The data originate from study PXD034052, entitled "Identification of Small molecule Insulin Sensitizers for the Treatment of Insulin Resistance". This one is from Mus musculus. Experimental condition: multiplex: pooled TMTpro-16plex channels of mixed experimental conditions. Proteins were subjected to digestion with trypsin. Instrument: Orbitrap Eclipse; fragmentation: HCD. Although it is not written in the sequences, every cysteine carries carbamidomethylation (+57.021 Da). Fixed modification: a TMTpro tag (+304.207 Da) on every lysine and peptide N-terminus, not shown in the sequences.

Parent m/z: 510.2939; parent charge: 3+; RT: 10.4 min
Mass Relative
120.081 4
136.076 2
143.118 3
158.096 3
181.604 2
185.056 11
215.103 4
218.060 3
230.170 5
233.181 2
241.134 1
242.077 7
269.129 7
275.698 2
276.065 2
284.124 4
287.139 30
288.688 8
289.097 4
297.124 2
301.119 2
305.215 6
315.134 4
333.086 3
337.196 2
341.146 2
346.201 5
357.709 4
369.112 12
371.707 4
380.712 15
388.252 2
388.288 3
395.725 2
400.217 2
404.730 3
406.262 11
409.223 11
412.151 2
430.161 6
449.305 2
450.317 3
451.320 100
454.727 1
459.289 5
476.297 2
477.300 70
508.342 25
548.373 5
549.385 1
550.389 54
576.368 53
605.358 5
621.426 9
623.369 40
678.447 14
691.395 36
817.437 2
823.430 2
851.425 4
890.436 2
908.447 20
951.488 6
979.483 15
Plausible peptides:
#1 TAVDCGAVK (very high)
PTMs: only the fixed ones
Molecular formula: C53[13C]14H115N13[15N]4O20S
Precursor mass error: +1.5 ppm
Bonds covered: 8 of 8
From protein: Prosaposin (Psap, Q61207)
Measured neutral mass: 1527.860 Da
Order not fixed by the main ion series: none
Fragment assignments: 215.103 = internal VD | 218.060 = internal CG | 275.698 = y2(2+) | 276.065 = internal DC | 289.097 = internal CGA | 305.215 = intact tag | 333.086 = internal DCG | 406.262 = b1 | 449.305 = a2 | 451.320 = y1 | 459.289 = b2-H2O | 477.300 = b2 | 548.373 = a3 | 550.389 = y2 | 576.368 = b3 | 621.426 = y3 | 678.447 = y4 | 691.395 = b4 | 823.430 = a5 | 851.425 = b5 | 890.436 = b6-H2O | 908.447 = b6 | 951.488 = a7 | 979.483 = b7